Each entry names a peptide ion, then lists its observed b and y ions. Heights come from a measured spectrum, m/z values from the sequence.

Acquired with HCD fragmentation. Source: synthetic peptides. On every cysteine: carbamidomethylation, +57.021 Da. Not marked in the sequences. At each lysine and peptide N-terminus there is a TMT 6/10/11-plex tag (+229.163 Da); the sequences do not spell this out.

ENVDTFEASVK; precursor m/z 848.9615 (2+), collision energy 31
359.213 (4285) [b1+] 376.276 (7144) [y1+] 473.256 (2856) [b2+] 475.344 (1428) [y2+]
562.376 (2856) [y3+] 572.324 (2856) [b3+] 633.413 (4285) [y4+] 687.351 (10000) [b4+]
762.456 (2856) [y5+] 788.399 (2856) [b5+] 909.524 (1428) [y6+] 935.467 (1428) [b6+]
1010.572 (7144) [y7+] 1064.510 (4285) [b7+] 1125.599 (2856) [y8+] 1135.547 (2856) [b8+]
1222.579 (1428) [b9+] 1321.647 (1428) [b10+] 1338.710 (2856) [y10+]

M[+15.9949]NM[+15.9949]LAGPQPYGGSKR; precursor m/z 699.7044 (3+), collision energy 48
175.119 (9600) [y1+] 266.692 (1300) [y2++] 310.208 (300) [y3++] 338.719 (1200) [y4++]
367.230 (1899) [y5++] 377.206 (2100) [b1+] 448.761 (400) [y6++] 491.249 (5698) [b2+]
497.288 (8599) [y7++] 532.377 (1100) [y2+] 561.317 (400) [y8++] 609.843 (1700) [y9++]
673.873 (1600) [y11++] 676.430 (1000) [y4+] 730.415 (1500) [y12++] 733.452 (4199) [y5+]
822.405 (900) [b5+] 896.515 (1801) [y6+] 993.568 (10000) [y7+] 1121.626 (900) [y8+]
1218.679 (1200) [y9+] 1275.701 (1400) [y10+] 1346.738 (1000) [y11+]

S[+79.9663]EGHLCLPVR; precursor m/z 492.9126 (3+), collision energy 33
175.119 (3201) [y1+] 274.187 (200) [y2+] 322.681 (300) [y5++] 360.649 (9800) [b4++]
371.240 (5801) [y3+] 379.223 (800) [y6++] 397.169 (700) [b1+] 417.191 (1400) [b5++]
447.753 (1300) [y7++] 476.263 (1600) [y8++] 484.324 (4700) [y4+] 497.207 (3000) [b6++]
526.211 (700) [b2+] 540.785 (200) [y9++] 553.749 (1100) [b7++] 583.233 (1801) [b3+]
644.355 (10000) [y5+] 651.809 (200) [b9++] 720.292 (1400) [b4+] 757.439 (4500) [y6+]
833.376 (200) [b5+]

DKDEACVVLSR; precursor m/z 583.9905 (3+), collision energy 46
175.119 (9102) [y1+] 262.151 (2000) [y2+] 345.197 (3000) [b1+] 351.731 (400) [b2++]
375.235 (1500) [y3+] 409.245 (7402) [b3++] 473.766 (5200) [b4++] 474.303 (1300) [y4+]
509.284 (5298) [b5++] 573.372 (1500) [y5+] 589.300 (10000) [b6++] 638.834 (2100) [b7++]
688.368 (400) [b8++] 703.387 (900) [y10++] 733.403 (1400) [y6+] 804.440 (2500) [y7+]
933.482 (4199) [y8+] 946.525 (500) [b4+] 1017.562 (700) [b5+] 1048.509 (900) [y9+]
1177.592 (500) [b6+]

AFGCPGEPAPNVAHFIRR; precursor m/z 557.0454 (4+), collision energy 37
175.119 (1500) [y1+] 301.207 (1000) [b1+] 370.549 (300) [y9+++] 400.238 (100) [y6++]
426.579 (100) [y11+++] 444.304 (100) [y3+] 448.276 (1300) [b2+] 449.772 (200) [y7++]
505.297 (2400) [b3+] 506.794 (300) [y8++] 520.951 (100) [y14+++] 555.320 (4500) [y9++]
590.839 (1200) [y10++] 639.365 (10000) [y11++] 665.328 (5400) [b4+] 703.886 (400) [y12++]
728.431 (200) [y5+] 732.397 (1300) [y13++] 780.923 (1400) [y14++] 799.469 (300) [y6+]
819.402 (1100) [b6+] 948.445 (600) [b7+] 1109.633 (300) [y9+]

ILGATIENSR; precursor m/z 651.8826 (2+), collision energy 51
175.119 (8999) [y1+] 262.151 (2600) [y2+] 343.254 (10000) [b1+] 376.194 (3000) [y3+]
456.338 (4399) [b2+] 505.237 (900) [y4+] 513.360 (9199) [b3+] 584.397 (8301) [b4+]
618.321 (700) [y5+] 685.445 (3899) [b5+] 719.368 (400) [y6+] 790.405 (300) [y7+]
798.529 (100) [b6+] 847.427 (500) [y8+] 960.511 (400) [y9+]

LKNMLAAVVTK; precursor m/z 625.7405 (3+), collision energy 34
343.254 (400) [b1+] 350.760 (500) [b2++] 376.276 (2000) [y1+] 407.781 (1700) [b3++]
473.301 (5098) [b4++] 477.323 (4600) [y2+] 529.843 (6401) [b5++] 565.362 (8398) [b6++]
576.392 (5498) [y3+] 600.881 (10000) [b7++] 650.415 (5200) [b8++] 675.460 (2700) [y4+]
699.949 (1400) [b9++] 746.497 (2900) [y5+] 750.473 (400) [b10++] 766.984 (600) [y10++]
814.555 (300) [b3+] 817.534 (3101) [y6+] 930.619 (900) [y7+] 945.596 (400) [b4+]
1058.680 (400) [b5+] 1061.659 (200) [y8+] 1129.717 (500) [b6+] 1175.702 (200) [y9+]
1200.754 (800) [b7+] 1299.822 (400) [b8+] 1398.891 (300) [b9+]

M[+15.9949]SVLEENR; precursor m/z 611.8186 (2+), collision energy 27
175.119 (2400) [y1+] 289.162 (10000) [y2+] 377.206 (1000) [b1+] 418.204 (3000) [y3+]
563.306 (1400) [b3+] 660.331 (600) [y5+] 676.390 (900) [b4+] 759.400 (600) [y6+]
805.433 (1899) [b5+] 846.432 (1100) [y7+] 934.475 (3799) [b6+] 1048.518 (700) [b7+]

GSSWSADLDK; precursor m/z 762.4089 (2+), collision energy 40
287.192 (2000) [b1+] 374.224 (2300) [b2+] 376.276 (10000) [y1+] 461.256 (3701) [b3+]
491.303 (1801) [y2+] 604.387 (3899) [y3+] 647.335 (2100) [b4+] 719.414 (1400) [y4+]
734.367 (2600) [b5+] 790.451 (1200) [y5+] 805.404 (1100) [b6+] 877.483 (1899) [y6+]
920.431 (6699) [b7+] 1033.515 (800) [b8+] 1063.562 (700) [y7+] 1148.542 (3101) [b9+]
1237.626 (400) [y9+]

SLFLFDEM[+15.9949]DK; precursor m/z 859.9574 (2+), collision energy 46
317.202 (10000) [b1+] 376.276 (4399) [y1+] 430.286 (7500) [b2+] 491.303 (900) [y2+]
577.355 (5400) [b3+] 690.439 (1500) [b4+] 837.507 (300) [b5+] 952.534 (1000) [b6+]

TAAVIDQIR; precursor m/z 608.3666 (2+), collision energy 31
175.119 (4299) [y1+] 288.203 (300) [y2+] 331.218 (2000) [b1+] 402.255 (1300) [b2+]
416.262 (10000) [y3+] 473.292 (2100) [b3+] 531.289 (400) [y4+] 572.361 (4199) [b4+]
644.373 (1000) [y5+] 685.445 (2200) [b5+] 743.441 (700) [y6+] 800.472 (7300) [b6+]
814.478 (1600) [y7+] 885.515 (1600) [y8+] 928.530 (2100) [b7+] 1041.614 (1000) [b8+]

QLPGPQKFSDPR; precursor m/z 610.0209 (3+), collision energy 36
120.081 (100) [Imm-F] 175.119 (1500) [y1+] 272.172 (10000) [y2+] 358.229 (1899) [b1+]
471.313 (1600) [b2+] 604.382 (300) [b7++] 625.387 (200) [b4+] 677.916 (100) [b8++]
721.432 (200) [b9++] 778.945 (6001) [b10++]

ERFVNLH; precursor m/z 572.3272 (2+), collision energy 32
156.077 (10000) [y1+] 269.161 (900) [y2+] 359.213 (500) [b1+] 383.204 (400) [y3+]
438.250 (2100) [b5++] 494.793 (2100) [b6++] 515.314 (400) [b2+] 761.451 (400) [b4+]
875.494 (1500) [b5+] 988.578 (3999) [b6+]